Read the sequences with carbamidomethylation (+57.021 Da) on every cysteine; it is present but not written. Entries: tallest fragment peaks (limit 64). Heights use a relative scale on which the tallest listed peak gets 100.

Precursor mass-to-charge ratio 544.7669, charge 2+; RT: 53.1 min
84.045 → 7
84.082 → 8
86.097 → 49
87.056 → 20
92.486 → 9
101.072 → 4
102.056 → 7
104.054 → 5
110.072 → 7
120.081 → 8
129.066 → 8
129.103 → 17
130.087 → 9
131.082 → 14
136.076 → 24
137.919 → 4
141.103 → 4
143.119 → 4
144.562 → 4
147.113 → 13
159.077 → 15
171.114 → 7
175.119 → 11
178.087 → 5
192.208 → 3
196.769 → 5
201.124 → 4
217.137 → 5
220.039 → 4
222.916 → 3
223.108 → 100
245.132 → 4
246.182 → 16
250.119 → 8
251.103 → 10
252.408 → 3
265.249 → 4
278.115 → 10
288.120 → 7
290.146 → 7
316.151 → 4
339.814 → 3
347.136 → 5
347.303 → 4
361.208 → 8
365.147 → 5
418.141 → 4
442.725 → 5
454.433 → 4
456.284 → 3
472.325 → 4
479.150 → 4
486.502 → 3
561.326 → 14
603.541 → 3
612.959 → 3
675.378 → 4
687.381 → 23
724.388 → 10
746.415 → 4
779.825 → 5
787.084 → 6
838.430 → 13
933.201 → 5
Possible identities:
- SYNYSLDVK: firm, 99%
Calculated monoisotopic mass: 1087.5186 Da | Intensity explained: 58% | Backbone bonds with an ion: 6 of 8 | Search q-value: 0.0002 | Protein: methylcrotonoyl-CoA carboxylase (si:ch211-198n5.11, A0A8P4G2N2) | Organism: Dicentrarchus labrax | Order not shown by the fragments: S1-Y2, S5-L6
Ion assignments: 223.108: a2+ | 86.097: imm L/I | 136.076: imm Y | 87.056: imm N | 129.103: y1-H2O+ | 246.182: y2+ | 561.326: y5+ | 838.430: y7+ | 147.113: y1+ | 278.115: internal YN | 724.388: y6+ | 251.103: b2+ | 130.087: y1-NH3+ | 250.119: internal YN-CO | 84.082: imm K-NH3 | 361.208: y3+ | 347.136: b3-H2O+ | 365.147: b3+ | 316.151: internal SLD | 201.124: internal SL | 456.284: y4-H2O+

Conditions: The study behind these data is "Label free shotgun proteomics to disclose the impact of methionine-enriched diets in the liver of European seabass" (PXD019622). This one is from Dicentrarchus labrax. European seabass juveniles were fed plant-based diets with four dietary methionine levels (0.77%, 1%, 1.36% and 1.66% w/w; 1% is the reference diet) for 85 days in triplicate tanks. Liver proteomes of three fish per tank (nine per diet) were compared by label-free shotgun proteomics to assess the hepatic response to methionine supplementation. Conditions of this sample: material: liver; time: 85 days of feeding. Digested with trypsin. Analysis was carried out on Q Exactive.